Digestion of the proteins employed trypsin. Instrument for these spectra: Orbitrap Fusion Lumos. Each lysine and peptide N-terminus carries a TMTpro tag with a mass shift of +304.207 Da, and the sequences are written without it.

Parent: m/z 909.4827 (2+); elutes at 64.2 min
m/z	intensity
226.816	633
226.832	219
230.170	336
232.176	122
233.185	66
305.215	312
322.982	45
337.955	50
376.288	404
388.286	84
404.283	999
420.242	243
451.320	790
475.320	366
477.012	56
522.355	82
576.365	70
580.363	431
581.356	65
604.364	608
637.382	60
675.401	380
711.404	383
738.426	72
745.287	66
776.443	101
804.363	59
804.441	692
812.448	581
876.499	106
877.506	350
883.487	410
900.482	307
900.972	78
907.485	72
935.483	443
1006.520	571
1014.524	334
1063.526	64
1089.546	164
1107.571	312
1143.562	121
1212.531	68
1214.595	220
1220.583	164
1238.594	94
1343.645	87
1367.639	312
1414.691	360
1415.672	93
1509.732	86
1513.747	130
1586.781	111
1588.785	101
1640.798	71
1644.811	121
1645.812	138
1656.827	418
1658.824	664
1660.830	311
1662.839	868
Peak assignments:
ion	m/z
y1	451.320
y2	580.363
y3	711.404
y4	812.448
y5	883.487
y6	1014.524
y7	1143.562
y8	1214.595
y9	1343.645
y10	1414.691
b1	404.283
b2	475.320
b3	604.364
b4	675.401
b5	804.441
b6	935.483
b7	1006.520
b8	1107.571
b9	1238.594
b10	1367.639
b8-H2O	1089.546
b9-H2O	1220.583
a1	376.288
a3	576.365
a5	776.443
a6	907.485
parent-H2O²⁺	900.482
parent-NH3²⁺	900.972
tag ion	305.215
Top candidate: VAEAEMATMEK (0.99)
Monoisotopic mass: 1816.9560 Da; Precursor mass error: -2.8 ppm; Matched intensity: 63%; Bond coverage: 10 of 10; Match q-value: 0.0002; Measured neutral mass: 1816.951 Da